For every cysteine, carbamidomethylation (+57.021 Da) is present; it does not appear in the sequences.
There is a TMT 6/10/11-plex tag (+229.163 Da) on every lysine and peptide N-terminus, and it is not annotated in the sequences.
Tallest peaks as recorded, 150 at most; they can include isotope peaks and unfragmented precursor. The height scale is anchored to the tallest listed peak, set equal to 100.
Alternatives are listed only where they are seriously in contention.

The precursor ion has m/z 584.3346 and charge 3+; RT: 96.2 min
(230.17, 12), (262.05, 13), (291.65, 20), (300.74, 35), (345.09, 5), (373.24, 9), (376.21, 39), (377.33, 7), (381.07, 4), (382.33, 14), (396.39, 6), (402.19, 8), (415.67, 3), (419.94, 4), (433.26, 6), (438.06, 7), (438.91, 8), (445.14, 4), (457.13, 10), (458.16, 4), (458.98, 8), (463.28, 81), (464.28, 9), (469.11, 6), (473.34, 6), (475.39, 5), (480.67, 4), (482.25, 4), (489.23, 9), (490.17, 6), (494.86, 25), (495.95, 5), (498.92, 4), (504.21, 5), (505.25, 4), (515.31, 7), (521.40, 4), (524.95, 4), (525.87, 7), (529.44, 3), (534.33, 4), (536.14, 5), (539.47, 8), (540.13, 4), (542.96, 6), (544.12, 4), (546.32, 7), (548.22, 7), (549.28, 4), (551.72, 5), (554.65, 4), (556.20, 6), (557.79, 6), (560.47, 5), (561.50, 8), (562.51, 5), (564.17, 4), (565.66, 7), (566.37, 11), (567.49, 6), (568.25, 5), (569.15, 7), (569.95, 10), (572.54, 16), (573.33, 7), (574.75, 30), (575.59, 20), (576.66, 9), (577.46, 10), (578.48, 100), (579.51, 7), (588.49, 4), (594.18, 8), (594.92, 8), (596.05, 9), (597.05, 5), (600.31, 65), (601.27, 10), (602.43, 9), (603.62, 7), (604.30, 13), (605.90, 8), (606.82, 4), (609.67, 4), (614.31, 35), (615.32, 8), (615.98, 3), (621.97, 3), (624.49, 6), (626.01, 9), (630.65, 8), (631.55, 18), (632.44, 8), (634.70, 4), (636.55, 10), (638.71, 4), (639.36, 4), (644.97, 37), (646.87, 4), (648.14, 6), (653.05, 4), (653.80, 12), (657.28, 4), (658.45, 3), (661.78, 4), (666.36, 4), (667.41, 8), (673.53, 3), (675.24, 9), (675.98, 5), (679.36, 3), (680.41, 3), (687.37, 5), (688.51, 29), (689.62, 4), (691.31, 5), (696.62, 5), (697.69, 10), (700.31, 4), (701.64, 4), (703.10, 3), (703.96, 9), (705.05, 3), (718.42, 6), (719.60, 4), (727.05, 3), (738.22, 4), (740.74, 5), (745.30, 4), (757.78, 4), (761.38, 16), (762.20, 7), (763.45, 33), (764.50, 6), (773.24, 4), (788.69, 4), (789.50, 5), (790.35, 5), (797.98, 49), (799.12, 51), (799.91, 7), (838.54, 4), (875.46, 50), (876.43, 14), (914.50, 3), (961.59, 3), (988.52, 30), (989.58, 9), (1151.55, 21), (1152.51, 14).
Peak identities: 376.21: y1 +K, 463.28: y2 +S, 600.31: y3 +H, 300.74: y3++, 763.45: y4 +Y, 382.33: y4++, 675.24: y9++, 489.23: y10+++ +D, 402.19: b2 +GD, 515.31: b3 +I, 614.31: b4 +V, 761.38: b5 +F, 875.46: b6 +N, 988.52: b7 +I, 494.86: b7++, 1151.55: b8 +Y, 644.97: b9++ +H, 688.51: b10++ +S, 578.48: parent-H2O+++, 377.33: y1 iso1, 464.28: y2 iso1, 601.27: y3 iso1, 615.32: b4 iso1, 762.20: b5 iso1, 764.50: y4 iso1, 989.58: b7 iso1, 1152.51: b8 iso1
Possible sequences:
  GDIVFNIYHSK | 0.99
Formula: C76[13C]8H129N17[15N]2O21 | Theoretical neutral mass: 1749.9820 Da | Neutral mass: 1749.982 Da | Residues whose order the peaks leave open: none

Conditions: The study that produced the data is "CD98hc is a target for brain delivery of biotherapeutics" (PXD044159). Organism(s): Homo sapiens. The study engineers an Fc-based transport vehicle binding CD98hc (SLC3A2) to carry antibodies across the blood-brain barrier, and characterises its kinetics and biodistribution in knock-in mice and cynomolgus monkeys. These runs are TMT-multiplexed proteomics of isolated brain vessels (capillaries), likely used to profile membrane transporter targets such as CD98hc at the blood-brain barrier. The runs are two TMT sets, each split into 8 high-pH fractions. Protease: trypsin. The instrument in this experiment was Orbitrap Fusion; ions were fragmented by CID. Fragments were measured at unit resolution, so match them within 0.5 m/z.